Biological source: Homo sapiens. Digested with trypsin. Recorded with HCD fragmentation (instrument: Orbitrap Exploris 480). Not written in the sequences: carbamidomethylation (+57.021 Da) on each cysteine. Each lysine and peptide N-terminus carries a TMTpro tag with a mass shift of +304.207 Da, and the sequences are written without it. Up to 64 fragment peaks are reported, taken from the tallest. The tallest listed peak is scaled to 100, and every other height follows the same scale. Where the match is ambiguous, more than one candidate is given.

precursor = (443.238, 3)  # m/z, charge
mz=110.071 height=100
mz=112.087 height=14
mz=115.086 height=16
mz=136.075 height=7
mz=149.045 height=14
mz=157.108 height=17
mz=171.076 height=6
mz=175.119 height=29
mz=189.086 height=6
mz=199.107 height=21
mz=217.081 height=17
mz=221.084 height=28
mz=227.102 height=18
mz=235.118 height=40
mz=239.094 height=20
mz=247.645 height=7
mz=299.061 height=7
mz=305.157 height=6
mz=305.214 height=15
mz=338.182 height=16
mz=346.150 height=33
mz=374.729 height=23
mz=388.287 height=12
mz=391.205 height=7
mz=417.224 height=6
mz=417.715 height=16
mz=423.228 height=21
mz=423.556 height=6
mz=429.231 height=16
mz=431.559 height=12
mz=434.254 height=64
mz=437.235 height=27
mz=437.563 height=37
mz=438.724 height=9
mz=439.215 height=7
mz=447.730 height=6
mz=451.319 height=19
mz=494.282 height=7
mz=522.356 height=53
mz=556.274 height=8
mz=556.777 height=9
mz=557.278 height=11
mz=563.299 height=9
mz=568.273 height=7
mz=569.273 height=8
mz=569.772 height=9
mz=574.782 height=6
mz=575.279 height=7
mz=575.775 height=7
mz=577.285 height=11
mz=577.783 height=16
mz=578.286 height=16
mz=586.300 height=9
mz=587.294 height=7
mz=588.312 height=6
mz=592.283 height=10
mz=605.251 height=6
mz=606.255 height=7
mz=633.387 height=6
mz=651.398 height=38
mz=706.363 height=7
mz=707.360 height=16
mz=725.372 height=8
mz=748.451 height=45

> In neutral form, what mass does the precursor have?
Applying (m/z − 1.00728) × 3 yields 1326.692 Da.

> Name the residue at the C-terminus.
Arginine, i.e. R.

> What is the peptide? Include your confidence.
EERDRYR (high)

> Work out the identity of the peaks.
175.12 y1, 338.18 y2, 494.28 y3, 247.65 y3^2, 305.16 y4^2, 447.73 y6^2, 434.25 b1, 563.30 b2, 417.72 b4^2, 157.11 y1-18, 592.28 y4-17, 438.72 y6-18^2, 439.22 y6-17^2, 437.24 precursor-18^3, 437.56 precursor-17^3, 557.28 int. ERDR, 112.09 imm R-17, 136.08 imm Y, 305.21 tag ion

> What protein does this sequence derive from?
Collagen alpha-2(IV) chain (COL4A2, P08572), residues 177 to 183.

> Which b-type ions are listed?
b1, b2 and b4.

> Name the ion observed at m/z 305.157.
Peak at m/z 305.157, assigned y4^2: the last 4 residues (DRYR), charge 2+.